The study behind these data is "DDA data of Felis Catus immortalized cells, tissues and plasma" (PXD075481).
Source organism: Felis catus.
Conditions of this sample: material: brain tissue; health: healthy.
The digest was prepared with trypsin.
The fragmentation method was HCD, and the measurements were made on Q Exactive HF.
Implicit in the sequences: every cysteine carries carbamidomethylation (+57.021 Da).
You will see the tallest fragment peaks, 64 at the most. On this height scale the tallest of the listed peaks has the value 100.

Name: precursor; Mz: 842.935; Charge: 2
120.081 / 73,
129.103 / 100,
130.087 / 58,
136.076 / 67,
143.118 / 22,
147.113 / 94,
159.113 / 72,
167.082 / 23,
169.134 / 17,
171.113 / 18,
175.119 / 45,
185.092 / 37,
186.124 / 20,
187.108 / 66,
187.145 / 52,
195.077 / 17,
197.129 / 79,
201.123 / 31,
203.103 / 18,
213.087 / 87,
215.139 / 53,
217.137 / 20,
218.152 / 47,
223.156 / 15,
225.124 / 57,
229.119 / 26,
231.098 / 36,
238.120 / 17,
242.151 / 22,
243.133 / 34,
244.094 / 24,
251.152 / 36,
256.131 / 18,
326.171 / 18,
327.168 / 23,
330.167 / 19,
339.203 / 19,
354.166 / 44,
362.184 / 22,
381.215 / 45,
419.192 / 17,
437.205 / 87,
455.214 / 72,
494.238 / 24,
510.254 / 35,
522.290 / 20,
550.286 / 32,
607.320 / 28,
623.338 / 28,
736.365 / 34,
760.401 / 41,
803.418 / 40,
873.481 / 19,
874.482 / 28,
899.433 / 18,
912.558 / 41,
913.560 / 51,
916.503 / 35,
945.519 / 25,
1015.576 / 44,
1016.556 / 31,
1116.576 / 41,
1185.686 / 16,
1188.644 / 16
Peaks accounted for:
- 120.08: immonium F
- 143.12: a2
- 171.11: b2
- 175.12: y1
- 874.48: y8
- 945.52: y9
- 1016.56: y10
- 1188.64: y12
Possible sequences:
1. AVPSAATAAAGPVADLFR - 90%
Modifications: none
Formula: C75H121N21O23
Theoretical neutral mass: 1683.8944 Da
Intensity explained: 11%
Bonds covered: 6 of 17
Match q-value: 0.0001
Order not fixed by the main ion series: A1-V2, P3-A6, T7-A8, G11-F17